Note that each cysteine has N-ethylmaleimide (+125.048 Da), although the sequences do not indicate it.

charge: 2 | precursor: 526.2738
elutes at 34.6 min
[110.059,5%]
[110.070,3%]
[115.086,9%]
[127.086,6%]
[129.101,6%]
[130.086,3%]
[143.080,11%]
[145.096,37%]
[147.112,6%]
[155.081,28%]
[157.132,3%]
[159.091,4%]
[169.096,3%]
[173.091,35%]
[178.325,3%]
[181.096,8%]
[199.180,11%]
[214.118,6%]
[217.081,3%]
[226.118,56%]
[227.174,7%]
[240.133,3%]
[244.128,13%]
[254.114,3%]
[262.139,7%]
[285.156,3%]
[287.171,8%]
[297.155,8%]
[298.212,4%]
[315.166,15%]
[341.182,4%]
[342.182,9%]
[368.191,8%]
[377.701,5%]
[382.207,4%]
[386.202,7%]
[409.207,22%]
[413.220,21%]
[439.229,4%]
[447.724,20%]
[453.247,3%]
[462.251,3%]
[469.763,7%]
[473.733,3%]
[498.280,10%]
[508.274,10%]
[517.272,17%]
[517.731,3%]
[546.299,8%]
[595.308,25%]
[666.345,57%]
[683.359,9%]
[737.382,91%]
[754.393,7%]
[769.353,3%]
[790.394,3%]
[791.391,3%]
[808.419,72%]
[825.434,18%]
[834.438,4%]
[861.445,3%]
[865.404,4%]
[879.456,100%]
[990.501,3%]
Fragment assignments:
  147.11 y(1) +K
  262.14 y(2) +D
  409.21 y(3) +F
  508.27 y(4) +V
  595.31 y(5) +S
  666.35 y(6) +A
  737.38 y(7) +A
  808.42 y(8) +A
  879.46 y(9) +A
  173.09 b(2) +AT
  244.13 b(3) +A
  315.17 b(4) +A
  386.20 b(5) +A
  129.10 y(1)-18
  130.09 y(1)-17
  791.39 y(8)-17
  861.45 y(9)-18
  155.08 b(2)-18
  226.12 b(3)-18
  297.16 b(4)-18
  368.19 b(5)-18
  439.23 b(6)-18
  145.10 a(2)
  287.17 a(4)
  517.27 prec-18^2
  115.09 int(AA-28)
  143.08 int(AA)
  214.12 int(AAA)
  285.16 int(AAAA)
Possible peptides:
  ATAAAASVFDK: near certain, 99%
PTMs: none
Precursor mass error: -1.5 ppm
Cleavages seen: 9 of 10
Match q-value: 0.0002
Precursor neutral mass: 1050.533 Da
Residues the ladder does not order: A1-T2

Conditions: The study covers Yarrowia lipolytica and Rhodotorula toruloides. Experimental condition: strain: IFO0880; material: cells; method: label-free data-dependent acquisition, Orbitrap Fusion Lumos. Proteins were subjected to digestion with trypsin. Fragmented by HCD.